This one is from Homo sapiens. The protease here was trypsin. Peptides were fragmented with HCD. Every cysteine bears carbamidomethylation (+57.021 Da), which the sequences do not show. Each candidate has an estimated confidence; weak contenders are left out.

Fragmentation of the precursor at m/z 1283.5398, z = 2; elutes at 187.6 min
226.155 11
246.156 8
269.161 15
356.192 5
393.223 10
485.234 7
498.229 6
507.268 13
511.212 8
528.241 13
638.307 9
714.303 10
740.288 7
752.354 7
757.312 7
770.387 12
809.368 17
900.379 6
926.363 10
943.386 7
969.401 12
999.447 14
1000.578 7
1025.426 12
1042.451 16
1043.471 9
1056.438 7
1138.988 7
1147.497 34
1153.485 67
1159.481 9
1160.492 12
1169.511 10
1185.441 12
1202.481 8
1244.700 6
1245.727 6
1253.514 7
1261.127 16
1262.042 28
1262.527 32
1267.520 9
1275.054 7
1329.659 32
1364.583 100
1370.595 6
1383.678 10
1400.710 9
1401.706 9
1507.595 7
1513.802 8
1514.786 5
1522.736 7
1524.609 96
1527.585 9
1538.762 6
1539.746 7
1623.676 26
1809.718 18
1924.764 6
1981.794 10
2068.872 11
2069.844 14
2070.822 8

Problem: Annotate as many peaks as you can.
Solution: internal PK at 226.16, y2 at 246.16, y3 at 393.22, internal PKSGD at 485.23, b5 at 498.23, y4 at 507.27, y5 at 638.31, b8-NH3 at 740.29, y6 at 752.35, b8 at 757.31, y7 at 809.37, b9-NH3 at 926.36, b9 at 943.39, y8 at 969.40, b10-NH3 at 1025.43, b10 at 1042.45, y9 at 1056.44, y20-NH3²⁺ at 1138.99, y20²⁺ at 1147.50, y10 at 1153.49, b11-NH3 at 1185.44, b11 at 1202.48, y11 at 1267.52, y12 at 1364.58, y13-NH3 at 1507.60, y13 at 1524.61, y14 at 1623.68, y16 at 1924.76, y17 at 1981.79

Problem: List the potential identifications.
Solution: [+43.0058]-GGDPKSGDWVCPNPSCGNMNFAR [99%]

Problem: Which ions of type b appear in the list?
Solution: b5, b8, b9, b10 and b11.

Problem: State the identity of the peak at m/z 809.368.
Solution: The signal at m/z 809.368 is annotated y7: the last 7 residues (GNMNFAR), charge 1+.